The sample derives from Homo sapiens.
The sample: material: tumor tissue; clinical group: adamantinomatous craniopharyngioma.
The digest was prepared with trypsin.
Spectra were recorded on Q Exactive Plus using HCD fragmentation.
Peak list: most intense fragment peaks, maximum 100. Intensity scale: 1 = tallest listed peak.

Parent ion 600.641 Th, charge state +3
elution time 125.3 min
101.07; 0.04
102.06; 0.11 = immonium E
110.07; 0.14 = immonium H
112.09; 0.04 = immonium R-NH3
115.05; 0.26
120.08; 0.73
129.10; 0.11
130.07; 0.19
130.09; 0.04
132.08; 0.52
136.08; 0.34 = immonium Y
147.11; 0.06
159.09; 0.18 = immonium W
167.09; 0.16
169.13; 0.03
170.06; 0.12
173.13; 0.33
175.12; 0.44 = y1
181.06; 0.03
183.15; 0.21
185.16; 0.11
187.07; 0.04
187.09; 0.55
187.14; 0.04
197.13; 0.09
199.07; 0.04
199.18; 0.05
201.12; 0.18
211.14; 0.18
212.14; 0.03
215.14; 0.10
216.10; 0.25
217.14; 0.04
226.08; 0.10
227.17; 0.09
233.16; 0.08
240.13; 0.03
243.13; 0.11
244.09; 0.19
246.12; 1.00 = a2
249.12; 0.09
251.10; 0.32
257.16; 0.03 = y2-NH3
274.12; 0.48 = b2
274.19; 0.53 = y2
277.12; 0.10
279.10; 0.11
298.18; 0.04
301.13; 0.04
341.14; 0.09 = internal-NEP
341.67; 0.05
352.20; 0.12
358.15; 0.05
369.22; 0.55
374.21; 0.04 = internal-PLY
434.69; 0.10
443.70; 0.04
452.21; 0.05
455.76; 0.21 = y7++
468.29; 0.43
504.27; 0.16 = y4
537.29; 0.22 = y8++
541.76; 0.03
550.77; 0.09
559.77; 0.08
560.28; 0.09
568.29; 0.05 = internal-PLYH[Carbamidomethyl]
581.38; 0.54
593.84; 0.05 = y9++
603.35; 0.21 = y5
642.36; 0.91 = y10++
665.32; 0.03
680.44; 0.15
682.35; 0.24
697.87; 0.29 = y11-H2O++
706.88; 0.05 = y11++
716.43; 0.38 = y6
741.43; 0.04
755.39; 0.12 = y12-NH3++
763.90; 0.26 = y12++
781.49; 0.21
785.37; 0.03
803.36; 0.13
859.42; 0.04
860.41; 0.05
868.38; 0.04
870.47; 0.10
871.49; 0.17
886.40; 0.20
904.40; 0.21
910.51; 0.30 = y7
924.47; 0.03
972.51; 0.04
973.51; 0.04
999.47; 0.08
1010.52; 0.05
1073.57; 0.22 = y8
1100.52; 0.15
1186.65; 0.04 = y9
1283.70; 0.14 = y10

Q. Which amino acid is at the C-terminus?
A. Arginine (R).

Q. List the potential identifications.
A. SWNEPLYH[Carbamidomethyl]LVTEVR
Conf.: 0.90
Close rivals: none